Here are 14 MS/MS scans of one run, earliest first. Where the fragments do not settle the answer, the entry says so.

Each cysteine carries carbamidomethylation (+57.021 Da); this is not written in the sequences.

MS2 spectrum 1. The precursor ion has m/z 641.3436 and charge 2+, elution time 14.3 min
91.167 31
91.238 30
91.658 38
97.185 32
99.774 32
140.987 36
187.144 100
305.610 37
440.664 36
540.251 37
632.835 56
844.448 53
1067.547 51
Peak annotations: y8 (1067.547); b7 (844.448); a2 (187.144); precursor-NH3++ (632.835)
Putative peptide: TITDRKEYQK 60%

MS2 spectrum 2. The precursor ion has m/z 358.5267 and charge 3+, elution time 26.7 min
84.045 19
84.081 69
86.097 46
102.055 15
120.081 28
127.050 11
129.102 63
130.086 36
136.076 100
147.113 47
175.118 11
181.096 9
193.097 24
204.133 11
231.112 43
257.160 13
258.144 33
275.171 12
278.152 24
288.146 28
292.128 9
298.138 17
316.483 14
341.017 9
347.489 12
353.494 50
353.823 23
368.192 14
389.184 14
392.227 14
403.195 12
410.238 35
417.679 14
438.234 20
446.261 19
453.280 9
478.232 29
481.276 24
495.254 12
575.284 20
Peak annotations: y1 +K (147.113); y2 +M (278.152); y4 +AE (478.232); y5 +P (575.284); y5++ (288.146); y1-H2O (129.102); y1-NH3 (130.086); y3-H2O (389.184); b3-NH3 (298.138); b4-H2O (410.238); b5-H2O (481.276); a1 (102.055); imm E-H2O (84.045); imm K-NH3 (84.081); imm L/I (86.097)
Putative peptide: EGKLAPAEMK 90%

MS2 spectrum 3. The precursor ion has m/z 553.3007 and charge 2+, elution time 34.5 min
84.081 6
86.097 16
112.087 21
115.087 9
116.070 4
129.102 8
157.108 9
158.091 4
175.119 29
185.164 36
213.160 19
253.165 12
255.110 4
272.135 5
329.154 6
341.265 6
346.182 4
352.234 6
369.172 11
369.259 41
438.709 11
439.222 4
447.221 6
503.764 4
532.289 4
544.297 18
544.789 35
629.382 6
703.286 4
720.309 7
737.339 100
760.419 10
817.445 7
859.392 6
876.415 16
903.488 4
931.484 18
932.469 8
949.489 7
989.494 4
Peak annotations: y1 +R (175.119); y3 +GN (346.182); y6 +PYM (737.339); y6++ (369.172); y7++ +R (447.221); y8++ +L (503.764); b2 +VL (213.160); b3 +R (369.259); b5 +PY (629.382); b6 +M (760.419); b7 +G (817.445); b8 +N (931.484); y1-H2O (157.108); y1-NH3 (158.091); y2-NH3 (272.135); y3-NH3 (329.154); y6-NH3 (720.309); y7-NH3 (876.415); y7-NH3++ (438.709); y8-NH3 (989.494); b3-NH3 (352.234); a2 (185.164); a3 (341.265); a8 (903.488); precursor-H2O++ (544.297); precursor-NH3++ (544.789); imm L/I (86.097); imm R-NH3 (112.087)
Putative peptide: VLRPYMGNR 99%

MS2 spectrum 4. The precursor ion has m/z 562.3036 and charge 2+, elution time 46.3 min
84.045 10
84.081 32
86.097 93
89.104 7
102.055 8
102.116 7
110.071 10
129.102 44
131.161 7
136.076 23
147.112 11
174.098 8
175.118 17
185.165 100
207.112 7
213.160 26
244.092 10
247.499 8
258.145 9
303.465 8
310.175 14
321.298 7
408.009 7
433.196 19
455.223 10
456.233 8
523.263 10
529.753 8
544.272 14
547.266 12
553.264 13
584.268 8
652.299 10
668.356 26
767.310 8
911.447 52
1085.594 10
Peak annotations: y1 +K (147.112); y2 +Y (310.175); y6 (668.356); y8 +NE (911.447); b2 +LV (213.160); y1-H2O (129.102); a2 (185.165); int. NE (244.092); imm E-H2O (84.045); imm K-NH3 (84.081); imm L/I (86.097); imm E (102.055); imm Y (136.076)
Putative peptide: LVNEGSTIYK 90%

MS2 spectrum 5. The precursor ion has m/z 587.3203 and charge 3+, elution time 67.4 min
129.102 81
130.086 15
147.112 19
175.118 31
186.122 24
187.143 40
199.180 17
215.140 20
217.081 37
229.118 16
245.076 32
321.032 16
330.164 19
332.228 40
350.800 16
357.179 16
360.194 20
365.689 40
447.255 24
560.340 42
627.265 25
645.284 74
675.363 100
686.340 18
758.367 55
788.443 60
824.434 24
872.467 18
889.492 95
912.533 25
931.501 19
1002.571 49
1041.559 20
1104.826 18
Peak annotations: y1 +K (147.112); y3 +GK (332.228); y4 +D (447.255); y5 +I (560.340); y6 +D (675.363); y7 +I (788.443); y8 +T (889.492); y9 +I (1002.571); b2 +DE (245.076); b6 (645.284); b7 +I (758.367); y1-H2O (129.102); y1-NH3 (130.086); y8-NH3 (872.467); b6-H2O (627.265); a2 (217.081); int. GK (186.122); int. TI-CO (187.143); int. TI (215.140); int. ID (229.118); int. TID (330.164)
Putative peptide: DEGKNTIITIDIDGKK 99%

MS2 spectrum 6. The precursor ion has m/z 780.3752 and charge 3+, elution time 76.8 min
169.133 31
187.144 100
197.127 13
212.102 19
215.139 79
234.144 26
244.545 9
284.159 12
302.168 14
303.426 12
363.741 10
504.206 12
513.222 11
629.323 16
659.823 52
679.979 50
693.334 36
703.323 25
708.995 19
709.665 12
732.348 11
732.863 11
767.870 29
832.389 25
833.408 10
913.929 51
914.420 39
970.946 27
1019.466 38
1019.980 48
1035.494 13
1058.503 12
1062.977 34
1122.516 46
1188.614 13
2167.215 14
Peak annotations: y2 +SK (234.144); y11 (1188.614); y14++ +GSM (732.348); y15++ +A (767.870); y16++ +E (832.389); y17++ +Y (913.929); y18++ +N (970.946); y19++ +P (1019.466); y19+++ (679.979); y20++ +S (1062.977); y20+++ (708.995); b2 +TL (215.139); b3 +S (302.168); b2-H2O (197.127); b3-H2O (284.159); a2 (187.144); int. PN (212.102); int. PNYE (504.206)
Putative peptide: TLSPNYEAGSMGPKESDDLLSK 90%

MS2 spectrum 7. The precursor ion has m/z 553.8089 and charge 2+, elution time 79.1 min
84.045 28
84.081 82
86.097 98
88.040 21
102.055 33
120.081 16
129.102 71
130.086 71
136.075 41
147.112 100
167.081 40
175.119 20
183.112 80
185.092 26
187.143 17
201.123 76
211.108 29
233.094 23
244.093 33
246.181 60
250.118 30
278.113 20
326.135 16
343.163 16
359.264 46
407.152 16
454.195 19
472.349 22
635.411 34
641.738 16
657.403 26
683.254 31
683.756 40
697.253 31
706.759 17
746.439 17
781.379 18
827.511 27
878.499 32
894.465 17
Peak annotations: y1 +K (147.112); y2 +V (246.181); y3 +L (359.264); y4 +I (472.349); y5 +Y (635.411); y7 +DQ (878.499); y1-H2O (129.102); y1-NH3 (130.086); y6-NH3 (746.439); b2-H2O (211.108); b3-H2O (326.135); b4-H2O (454.195); a1 (102.055); a2 (201.123); int. DQ (244.093); int. VDQ (343.163); int. DQY (407.152); imm E-H2O (84.045); imm K-NH3 (84.081); imm L/I (86.097); imm D (88.040); imm Y (136.075)
Putative peptide: EVDQYILVK 99%

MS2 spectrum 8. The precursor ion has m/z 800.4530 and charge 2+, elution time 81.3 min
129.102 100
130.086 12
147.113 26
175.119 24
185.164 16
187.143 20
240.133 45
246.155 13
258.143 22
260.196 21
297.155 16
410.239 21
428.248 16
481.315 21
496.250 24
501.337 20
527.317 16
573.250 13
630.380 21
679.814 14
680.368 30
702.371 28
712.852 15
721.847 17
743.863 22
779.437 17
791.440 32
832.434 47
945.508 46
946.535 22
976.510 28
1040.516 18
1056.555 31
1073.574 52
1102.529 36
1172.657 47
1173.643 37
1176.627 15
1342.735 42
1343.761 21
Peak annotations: y1 +K (147.113); y2 +L (260.196); y5 +GAL (501.337); y6 +E (630.380); y8 +SD (832.434); y9 +I (945.508); y10 +Q (1073.574); y11 +V (1172.657); y13 +GL (1342.735); b2 +EK (258.143); b4 +GL (428.248); b5 +V (527.317); y1-H2O (129.102); y1-NH3 (130.086); y10-NH3 (1056.555); b2-H2O (240.133); b3-H2O (297.155); b4-H2O (410.239); precursor-H2O++ (791.440)
Putative peptide: EKGLVQISDEGALLK 99%

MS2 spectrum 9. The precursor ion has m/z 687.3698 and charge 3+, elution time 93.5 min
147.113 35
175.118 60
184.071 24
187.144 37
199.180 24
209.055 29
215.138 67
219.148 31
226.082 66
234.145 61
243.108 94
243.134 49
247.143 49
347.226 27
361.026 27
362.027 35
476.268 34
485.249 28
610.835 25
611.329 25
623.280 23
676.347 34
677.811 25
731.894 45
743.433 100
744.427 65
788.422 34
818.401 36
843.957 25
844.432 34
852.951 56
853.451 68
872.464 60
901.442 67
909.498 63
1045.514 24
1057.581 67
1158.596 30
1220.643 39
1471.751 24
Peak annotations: y1 +K (147.113); y2 +S (234.145); y3 +I (347.226); y4 +E (476.268); y7 +PAV (743.433); y8 +E (872.464); y10 +GK (1057.581); y11 +Y (1220.643); y11++ (610.835); y13++ +LE (731.894); y14++ +L (788.422); y15++ +E (852.951); y16++ +L (909.498); b2 +NQ (243.108); y15-H2O++ (843.957); y15-NH3++ (844.432); b2-NH3 (226.082); int. LE-CO (215.138); int. LE (243.134); y15++ isotope (853.451)
Putative peptide: NQLELLEYGKEPAVEISK 99%

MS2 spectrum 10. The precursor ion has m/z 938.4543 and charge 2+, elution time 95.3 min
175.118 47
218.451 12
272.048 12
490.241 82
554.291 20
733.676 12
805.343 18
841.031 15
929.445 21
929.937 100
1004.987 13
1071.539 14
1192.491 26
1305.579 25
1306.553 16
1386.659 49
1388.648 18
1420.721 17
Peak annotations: y1 +R (175.118); y9 (1071.539); y12 +EGE (1386.659); b4 (490.241); b7 +EGE (805.343); b10 +WSN (1192.491); b11 +L (1305.579); y5-NH3 (554.291); precursor-H2O++ (929.445); precursor-NH3++ (929.937)
Putative peptide: RAFDEGEWSNLPGLER 90%

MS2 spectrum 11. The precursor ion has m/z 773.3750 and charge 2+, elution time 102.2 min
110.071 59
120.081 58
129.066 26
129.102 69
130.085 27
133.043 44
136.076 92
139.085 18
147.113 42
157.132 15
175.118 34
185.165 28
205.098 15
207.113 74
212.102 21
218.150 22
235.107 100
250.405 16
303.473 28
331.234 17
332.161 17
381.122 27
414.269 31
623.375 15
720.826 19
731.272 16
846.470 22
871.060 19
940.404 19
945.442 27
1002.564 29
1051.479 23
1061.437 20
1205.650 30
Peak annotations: y1 +K (147.113); y2 +A (218.150); y3 +I (331.234); y8 (846.470); y10 +GV (1002.564); b3 +GYC (381.122); y1-H2O (129.102); y1-NH3 (130.085); imm C(cam) (133.043); imm Y (136.076)
Putative peptide: GYCYGVVDAMVIAK 90%

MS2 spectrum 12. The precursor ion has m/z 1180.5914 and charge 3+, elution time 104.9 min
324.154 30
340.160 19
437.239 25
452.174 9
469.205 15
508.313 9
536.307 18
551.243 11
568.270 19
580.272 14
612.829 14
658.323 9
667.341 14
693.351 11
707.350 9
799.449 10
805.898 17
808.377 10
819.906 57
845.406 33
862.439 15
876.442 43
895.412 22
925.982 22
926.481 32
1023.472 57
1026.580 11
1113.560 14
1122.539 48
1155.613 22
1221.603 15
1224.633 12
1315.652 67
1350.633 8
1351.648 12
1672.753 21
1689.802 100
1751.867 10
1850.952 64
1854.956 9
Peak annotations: y5 (580.272); y6 +I (693.351); y7 +D (808.377); y8 +S (895.412); y10 +GA (1023.472); y11 +V (1122.539); y12 +V (1221.603); y13 +E (1350.633); y16 +PNQ (1689.802); y16++ (845.406); b7 (799.449); b10 +GGI (1026.580); b11 +E (1155.613); b12 +C (1315.652); b12++ (658.323); b15++ +PPE (819.906); b16 +L (1751.867); b16++ (876.442); b17 +V (1850.952); b17++ (925.982); y16-NH3 (1672.753); b5-NH3 (508.313); int. PPE (324.154); int. PNQ (340.160); int. PPEL (437.239); int. PNQE (469.205); int. PPELV (536.307); int. PNQEV (568.270); int. PNQEVV (667.341); b17++ isotope (926.481); y13 isotope (1351.648)
Putative peptide: AIVQIHHGGIECPPELVPNQEVVGASDIFDNGK 90%

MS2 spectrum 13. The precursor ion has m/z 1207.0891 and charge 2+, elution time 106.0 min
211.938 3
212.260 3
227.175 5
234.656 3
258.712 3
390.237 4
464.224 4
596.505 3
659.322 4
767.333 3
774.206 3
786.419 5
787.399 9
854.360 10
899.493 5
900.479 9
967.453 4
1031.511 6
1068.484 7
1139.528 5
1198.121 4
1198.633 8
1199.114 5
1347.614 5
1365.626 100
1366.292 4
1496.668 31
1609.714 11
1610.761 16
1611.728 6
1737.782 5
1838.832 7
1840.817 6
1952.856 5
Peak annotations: y4 (464.224); y7 +SSE (767.333); y8 +S (854.360); y9 +I (967.453); y10 +T (1068.484); y11 +A (1139.528); y13 +PE (1365.626); y14 +M (1496.668); y16 +QL (1737.782); y17 +T (1838.832); b2 +IL (227.175); b3 +Y (390.237); y13-H2O (1347.614); b7-H2O (786.419); b7-NH3 (787.399); b8-H2O (899.493); b8-NH3 (900.479); b9-NH3 (1031.511)
Putative peptide: ILYANTQLMPEATISSSETGMR 99%

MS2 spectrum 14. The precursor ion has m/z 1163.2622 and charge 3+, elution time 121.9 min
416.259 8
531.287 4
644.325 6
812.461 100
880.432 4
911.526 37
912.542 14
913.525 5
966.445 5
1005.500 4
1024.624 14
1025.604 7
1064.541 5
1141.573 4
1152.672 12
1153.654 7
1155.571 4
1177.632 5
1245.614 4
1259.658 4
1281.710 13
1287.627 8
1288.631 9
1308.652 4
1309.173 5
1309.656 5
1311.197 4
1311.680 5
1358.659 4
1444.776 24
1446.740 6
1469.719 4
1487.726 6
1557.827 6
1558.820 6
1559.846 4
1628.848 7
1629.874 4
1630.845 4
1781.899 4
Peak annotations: y3 +QLR (416.259); y4 +D (531.287); y7 +PAL (812.461); y8 +V (911.526); y9 +L (1024.624); y10 +Q (1152.672); y11 +E (1281.710); y12 +Y (1444.776); y24++ (1311.197)
Putative peptide: SQSSNDTFPTAM[Oxidation]HVAGVLAIYEQLVPALDQLR 90%

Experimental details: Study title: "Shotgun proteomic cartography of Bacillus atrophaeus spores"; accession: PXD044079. The sample under study is from Bacillus atrophaeus ATCC 9372. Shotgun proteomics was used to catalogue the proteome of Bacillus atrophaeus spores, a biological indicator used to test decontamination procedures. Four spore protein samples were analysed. Experimental condition: strain: ATCC 9372; material: spores; extract: SDS-PAGE single band, trypsin digest. Protease for the digest: trypsin. Instrument for these spectra: Q Exactive HF.